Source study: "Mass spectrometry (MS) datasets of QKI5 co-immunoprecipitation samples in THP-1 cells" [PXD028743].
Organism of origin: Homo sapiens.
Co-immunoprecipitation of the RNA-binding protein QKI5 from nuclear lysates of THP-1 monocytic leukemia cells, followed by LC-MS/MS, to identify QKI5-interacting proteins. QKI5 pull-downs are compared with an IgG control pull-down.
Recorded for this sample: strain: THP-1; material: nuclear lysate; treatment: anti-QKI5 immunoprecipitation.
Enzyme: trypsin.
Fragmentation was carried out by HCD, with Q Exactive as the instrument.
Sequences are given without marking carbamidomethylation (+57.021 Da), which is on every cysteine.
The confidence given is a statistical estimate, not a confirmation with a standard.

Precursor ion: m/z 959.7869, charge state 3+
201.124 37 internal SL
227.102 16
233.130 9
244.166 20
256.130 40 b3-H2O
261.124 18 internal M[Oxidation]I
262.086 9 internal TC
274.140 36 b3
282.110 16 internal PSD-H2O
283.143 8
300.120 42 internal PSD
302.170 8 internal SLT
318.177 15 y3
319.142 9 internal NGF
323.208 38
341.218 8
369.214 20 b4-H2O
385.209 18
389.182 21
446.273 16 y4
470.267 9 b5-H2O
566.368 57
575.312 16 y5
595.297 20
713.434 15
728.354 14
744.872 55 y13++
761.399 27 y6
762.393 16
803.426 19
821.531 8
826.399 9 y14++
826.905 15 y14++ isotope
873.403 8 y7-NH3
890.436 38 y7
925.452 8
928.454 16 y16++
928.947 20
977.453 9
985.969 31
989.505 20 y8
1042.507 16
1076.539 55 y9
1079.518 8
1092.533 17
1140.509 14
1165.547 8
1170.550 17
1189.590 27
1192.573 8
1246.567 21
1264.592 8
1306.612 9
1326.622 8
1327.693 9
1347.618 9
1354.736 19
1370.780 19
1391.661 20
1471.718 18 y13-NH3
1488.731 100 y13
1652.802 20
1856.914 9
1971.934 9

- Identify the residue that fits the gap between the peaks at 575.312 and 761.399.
  It works out to 186.087, which fits tryptophan (W) (residue mass 186.079).

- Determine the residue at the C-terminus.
  K (lysine).

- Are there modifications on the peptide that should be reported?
  Yes, the peptide carries oxidation on M7.

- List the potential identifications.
  - SVSLTCM[Oxidation]INGFYPSDISVEWEKNGK, probability 0.99

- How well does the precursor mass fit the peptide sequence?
  Theory gives m/z 959.7860; the error is then +1.0 ppm.

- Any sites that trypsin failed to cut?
  Missed cleavage count: 1; located after K22.